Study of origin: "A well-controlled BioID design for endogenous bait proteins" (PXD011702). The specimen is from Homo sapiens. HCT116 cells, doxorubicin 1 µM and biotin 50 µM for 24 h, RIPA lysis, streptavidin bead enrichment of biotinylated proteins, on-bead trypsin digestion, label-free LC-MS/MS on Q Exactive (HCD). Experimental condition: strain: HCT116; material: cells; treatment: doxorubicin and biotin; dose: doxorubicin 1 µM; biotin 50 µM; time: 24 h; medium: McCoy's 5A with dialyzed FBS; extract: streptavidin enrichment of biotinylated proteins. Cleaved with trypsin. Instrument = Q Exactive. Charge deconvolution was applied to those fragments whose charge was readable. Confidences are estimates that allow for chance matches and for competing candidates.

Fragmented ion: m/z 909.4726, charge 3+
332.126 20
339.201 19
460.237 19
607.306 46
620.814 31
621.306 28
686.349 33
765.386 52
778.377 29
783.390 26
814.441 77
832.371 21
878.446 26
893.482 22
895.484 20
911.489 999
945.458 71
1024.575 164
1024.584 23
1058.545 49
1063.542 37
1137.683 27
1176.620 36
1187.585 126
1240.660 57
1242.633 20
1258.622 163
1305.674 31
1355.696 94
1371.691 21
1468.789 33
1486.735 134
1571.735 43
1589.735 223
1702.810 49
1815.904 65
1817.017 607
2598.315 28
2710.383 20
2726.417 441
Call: KDGNASGTTLLEALDCILPPTRPTDK
Confidence in the match: 0.99
Modified residues: none
Formula: C116H196N32O41S
Theoretical neutral mass: 2725.3956 Da
Matched intensity: 64%
Backbone bonds with an ion: 13 of 25
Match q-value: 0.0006
Explained peaks:
mz,ion
332.126,int LDC
460.237,y4
620.814,b13-H2O(2+)
621.306,b13-NH3(2+)
686.349,b14(2+)
814.441,y7
832.371,b9
893.482,y8-H2O
911.489,y8
945.458,b10
1024.575,y9
1058.545,b11
1187.585,b12
1240.660,y11
1258.622,b13
1355.696,y12
1371.691,b14
1468.789,y13
1486.735,b15
1571.735,b16-H2O
1589.735,b16
1702.810,b17
1815.904,b18
2598.315,y25